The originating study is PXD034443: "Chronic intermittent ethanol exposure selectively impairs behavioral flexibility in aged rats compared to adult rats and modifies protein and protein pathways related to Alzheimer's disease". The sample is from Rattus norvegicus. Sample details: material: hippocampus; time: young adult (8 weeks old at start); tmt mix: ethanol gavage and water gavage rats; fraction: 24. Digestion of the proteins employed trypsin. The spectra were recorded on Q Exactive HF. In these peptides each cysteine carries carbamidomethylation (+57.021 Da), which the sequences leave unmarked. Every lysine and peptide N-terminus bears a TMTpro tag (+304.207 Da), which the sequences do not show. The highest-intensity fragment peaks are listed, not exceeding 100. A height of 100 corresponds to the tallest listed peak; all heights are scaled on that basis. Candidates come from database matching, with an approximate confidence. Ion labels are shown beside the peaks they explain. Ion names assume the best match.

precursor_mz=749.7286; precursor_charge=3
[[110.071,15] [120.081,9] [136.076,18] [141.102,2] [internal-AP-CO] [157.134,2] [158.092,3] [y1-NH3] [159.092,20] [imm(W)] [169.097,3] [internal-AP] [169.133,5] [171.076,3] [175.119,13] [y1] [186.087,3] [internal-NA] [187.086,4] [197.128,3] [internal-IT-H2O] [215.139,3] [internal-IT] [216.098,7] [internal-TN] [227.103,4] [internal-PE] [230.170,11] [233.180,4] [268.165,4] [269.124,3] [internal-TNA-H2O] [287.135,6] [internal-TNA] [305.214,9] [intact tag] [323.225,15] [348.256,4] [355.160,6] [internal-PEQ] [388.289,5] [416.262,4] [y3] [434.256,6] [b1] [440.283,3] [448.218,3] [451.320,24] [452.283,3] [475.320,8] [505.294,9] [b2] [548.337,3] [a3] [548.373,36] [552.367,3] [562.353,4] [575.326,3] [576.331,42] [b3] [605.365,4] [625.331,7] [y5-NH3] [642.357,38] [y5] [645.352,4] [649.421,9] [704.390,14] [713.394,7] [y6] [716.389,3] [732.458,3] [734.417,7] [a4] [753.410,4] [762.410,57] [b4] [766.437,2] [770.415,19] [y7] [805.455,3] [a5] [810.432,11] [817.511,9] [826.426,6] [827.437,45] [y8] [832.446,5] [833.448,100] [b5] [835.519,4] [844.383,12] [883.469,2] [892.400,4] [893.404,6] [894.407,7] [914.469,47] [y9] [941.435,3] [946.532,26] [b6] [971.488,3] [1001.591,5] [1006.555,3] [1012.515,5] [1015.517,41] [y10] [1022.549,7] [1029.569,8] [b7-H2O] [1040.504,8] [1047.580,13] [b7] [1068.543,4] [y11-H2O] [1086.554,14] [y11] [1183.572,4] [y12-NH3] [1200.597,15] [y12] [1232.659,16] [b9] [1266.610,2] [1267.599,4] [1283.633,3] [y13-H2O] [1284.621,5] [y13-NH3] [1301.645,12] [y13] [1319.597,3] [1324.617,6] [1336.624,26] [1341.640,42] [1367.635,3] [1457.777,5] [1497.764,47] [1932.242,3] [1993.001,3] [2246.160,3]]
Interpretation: EAAWAITNATSGGAPEQIR
Probability: 0.99
Mods: only the fixed ones
Molecular formula: C91[13C]7H156N26[15N]2O32
Theoretical neutral mass: 2246.1616 Da
Error: +1.1 ppm
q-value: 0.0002
Protein: Importin subunit alpha-6 (Kpna5, Q56R16)
Position in protein: 400-418
Organism: Rattus norvegicus
Neutral mass: 2246.164 Da